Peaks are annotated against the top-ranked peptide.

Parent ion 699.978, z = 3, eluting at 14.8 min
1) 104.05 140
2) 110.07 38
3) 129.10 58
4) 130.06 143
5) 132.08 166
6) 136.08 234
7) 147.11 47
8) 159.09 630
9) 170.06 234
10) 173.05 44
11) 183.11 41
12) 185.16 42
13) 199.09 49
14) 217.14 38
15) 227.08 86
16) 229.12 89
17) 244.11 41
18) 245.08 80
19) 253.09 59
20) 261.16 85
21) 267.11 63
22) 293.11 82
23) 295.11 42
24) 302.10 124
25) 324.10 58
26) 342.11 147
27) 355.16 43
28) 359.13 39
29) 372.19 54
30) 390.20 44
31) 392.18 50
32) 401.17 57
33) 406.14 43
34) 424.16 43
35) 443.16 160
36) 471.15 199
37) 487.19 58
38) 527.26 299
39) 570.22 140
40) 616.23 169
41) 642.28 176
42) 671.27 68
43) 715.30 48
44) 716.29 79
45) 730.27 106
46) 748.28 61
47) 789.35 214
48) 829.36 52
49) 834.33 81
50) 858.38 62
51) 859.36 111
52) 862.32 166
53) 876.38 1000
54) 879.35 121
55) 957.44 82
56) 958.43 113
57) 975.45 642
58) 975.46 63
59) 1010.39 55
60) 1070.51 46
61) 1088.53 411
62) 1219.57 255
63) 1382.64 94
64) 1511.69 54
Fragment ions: 147.11 [y1], 261.16 [y2], 390.20 [y3], 527.26 [y4], 642.28 [y5], 789.35 [y6], 876.38 [y7], 975.45 [y8], 1088.53 [y9], 1219.57 [y10], 1382.64 [y11], 1511.69 [y12], 244.11 [b2], 359.13 [b3], 879.35 [b7], 1010.39 [b8], 129.10 [y1-H2O], 372.19 [y3-H2O], 858.38 [y7-H2O], 859.36 [y7-NH3], 957.44 [y8-H2O], 958.43 [y8-NH3], 173.05 [internal-GD], 229.12 [internal-EV], 245.08 [internal-DE], 253.09 [internal-DH], 293.11 [internal-EY], 295.11 [internal-YM], 302.10 [internal-GDE], 392.18 [internal-VEY], 401.17 [internal-GDEV], 406.14 [internal-EYM-H2O], 424.16 [internal-EYM], 487.19 [internal-SFDH], 104.05 [imm. M], 110.07 [imm. H], 136.08 [imm. Y], 159.09 [imm. W]
First choice: WGDEVEYMLVSFDHENK
Confidence in the match: 99%
Formula: C94H132N22O31S
Calculated mass: 2096.9150 Da
Share of listed intensity explained: 70%
Cleavages seen: 14 of 16
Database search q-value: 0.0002
Precursor neutral mass: 2096.912 Da

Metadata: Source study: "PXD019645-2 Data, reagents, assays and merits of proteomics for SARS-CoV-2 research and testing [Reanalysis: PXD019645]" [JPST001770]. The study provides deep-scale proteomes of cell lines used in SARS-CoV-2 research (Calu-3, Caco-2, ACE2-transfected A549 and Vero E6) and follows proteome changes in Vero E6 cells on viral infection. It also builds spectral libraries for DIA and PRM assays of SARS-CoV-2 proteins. The digest was prepared with trypsin. MS/MS acquired on Orbitrap Fusion Lumos.